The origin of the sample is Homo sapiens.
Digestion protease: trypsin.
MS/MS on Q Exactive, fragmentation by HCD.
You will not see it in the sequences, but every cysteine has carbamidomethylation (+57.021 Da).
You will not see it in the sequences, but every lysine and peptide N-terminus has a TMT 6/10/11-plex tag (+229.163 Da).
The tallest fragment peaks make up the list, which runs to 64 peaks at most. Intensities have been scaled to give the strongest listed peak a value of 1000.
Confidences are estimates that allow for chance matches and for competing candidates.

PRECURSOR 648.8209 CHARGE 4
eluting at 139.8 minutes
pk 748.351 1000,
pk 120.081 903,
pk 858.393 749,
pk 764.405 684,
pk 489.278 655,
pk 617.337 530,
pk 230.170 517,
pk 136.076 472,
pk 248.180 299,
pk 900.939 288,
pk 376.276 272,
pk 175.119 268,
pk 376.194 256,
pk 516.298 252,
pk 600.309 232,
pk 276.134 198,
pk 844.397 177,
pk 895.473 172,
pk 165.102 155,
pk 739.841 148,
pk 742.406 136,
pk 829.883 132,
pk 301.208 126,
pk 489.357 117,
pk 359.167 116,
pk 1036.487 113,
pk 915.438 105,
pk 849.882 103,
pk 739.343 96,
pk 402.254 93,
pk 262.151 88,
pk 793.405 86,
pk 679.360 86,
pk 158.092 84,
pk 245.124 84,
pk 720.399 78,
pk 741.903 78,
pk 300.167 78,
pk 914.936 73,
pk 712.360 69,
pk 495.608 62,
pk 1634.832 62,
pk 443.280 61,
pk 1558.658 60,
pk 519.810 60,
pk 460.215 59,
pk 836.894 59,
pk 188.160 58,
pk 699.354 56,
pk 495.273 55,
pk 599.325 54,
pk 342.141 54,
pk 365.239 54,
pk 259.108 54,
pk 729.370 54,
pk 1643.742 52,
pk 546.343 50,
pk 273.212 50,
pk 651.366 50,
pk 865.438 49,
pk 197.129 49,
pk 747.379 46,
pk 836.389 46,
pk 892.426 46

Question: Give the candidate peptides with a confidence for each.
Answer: ATNYNAGDRSTDYGIFQINSR
Assignment confidence: very strong, 99%

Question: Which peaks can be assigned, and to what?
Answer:
  120.08 imm F
  136.08 imm Y
  158.09 y1-17
  175.12 y1
  230.17 tag ion
  245.12 y2-17
  262.15 y2
  273.21 a1
  276.13 int(FQ)
  300.17 y5-18^2+
  301.21 b1
  359.17 y3-17
  376.19 y3
  402.25 b2
  460.22 int(DRST)
  489.28 y4
  516.30 b3
  599.33 y5-18
  600.31 y5-17
  617.34 y5
  651.37 a4
  679.36 b4
  739.34 b12-18^2+
  739.84 b12-17^2+
  747.38 y6-17
  748.35 b12^2+
  764.41 y6
  793.41 b5
  829.88 b13^2+
  849.88 b14-17^2+
  858.39 b14^2+
  914.94 b15^2+
  915.44 b15^2+ iso1
  1036.49 b8

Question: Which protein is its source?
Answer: Lysozyme C (LYZ, P61626), residues 60 to 80.

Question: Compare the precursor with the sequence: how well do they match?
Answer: Computed m/z 648.8215, giving -0.9 ppm error.